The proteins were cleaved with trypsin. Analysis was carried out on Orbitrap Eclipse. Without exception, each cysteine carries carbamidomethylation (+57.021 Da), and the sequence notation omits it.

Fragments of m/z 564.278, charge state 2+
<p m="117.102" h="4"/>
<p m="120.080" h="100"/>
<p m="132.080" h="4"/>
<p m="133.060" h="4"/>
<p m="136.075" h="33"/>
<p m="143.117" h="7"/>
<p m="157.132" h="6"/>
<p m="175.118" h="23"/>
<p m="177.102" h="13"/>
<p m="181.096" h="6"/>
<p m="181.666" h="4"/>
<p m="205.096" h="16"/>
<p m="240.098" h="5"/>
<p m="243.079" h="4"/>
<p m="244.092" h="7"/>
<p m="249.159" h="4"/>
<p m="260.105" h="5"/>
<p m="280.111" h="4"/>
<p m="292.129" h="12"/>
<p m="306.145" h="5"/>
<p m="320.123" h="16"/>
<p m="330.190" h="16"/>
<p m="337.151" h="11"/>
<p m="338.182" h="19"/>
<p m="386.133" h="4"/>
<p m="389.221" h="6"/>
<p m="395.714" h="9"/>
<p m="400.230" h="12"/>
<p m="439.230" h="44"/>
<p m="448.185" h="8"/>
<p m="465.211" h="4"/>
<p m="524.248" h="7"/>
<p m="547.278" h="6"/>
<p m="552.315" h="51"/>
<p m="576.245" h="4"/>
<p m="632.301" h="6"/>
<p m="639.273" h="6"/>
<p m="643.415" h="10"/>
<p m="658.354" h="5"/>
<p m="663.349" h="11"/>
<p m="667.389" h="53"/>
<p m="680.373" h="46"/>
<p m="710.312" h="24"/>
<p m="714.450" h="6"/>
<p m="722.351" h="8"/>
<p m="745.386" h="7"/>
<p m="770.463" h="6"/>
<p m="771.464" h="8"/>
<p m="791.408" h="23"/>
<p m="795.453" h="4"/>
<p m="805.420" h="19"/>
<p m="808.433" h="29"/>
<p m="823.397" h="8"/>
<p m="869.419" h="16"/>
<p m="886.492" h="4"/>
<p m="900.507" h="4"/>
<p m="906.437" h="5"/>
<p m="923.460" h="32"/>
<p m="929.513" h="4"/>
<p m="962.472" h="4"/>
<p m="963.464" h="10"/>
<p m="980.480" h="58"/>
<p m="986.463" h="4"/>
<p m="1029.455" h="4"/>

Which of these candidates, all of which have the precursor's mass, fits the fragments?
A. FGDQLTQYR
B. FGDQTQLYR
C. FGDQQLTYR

C
Looking at matched b and y ions, we get 9 for A, 9 for B and 12 for C.

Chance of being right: 99%
Marked peaks: immonium F = 120.080, immonium Y = 136.075, y1 = 175.118, a2 = 177.102, b2 = 205.096, internal DQ = 244.092, a3 = 292.129, b3 = 320.123, y2 = 338.182, y6-H2O²⁺ = 395.714, y3 = 439.230, b4 = 448.185, y4 = 552.315, b5 = 576.245, y5-NH3 = 663.349, y5 = 680.373, y6-NH3 = 791.408, y6 = 808.433, y7-NH3 = 906.437, y7 = 923.460, y8-H2O = 962.472, y8-NH3 = 963.464, y8 = 980.480
Likely co-fragmented peptide: AAYIADYADR (2+, m/z 564.77): b3 = 306.145, y4 = 524.248, y5 = 639.273, y6 = 710.312, y7 = 823.397, y8 = 986.463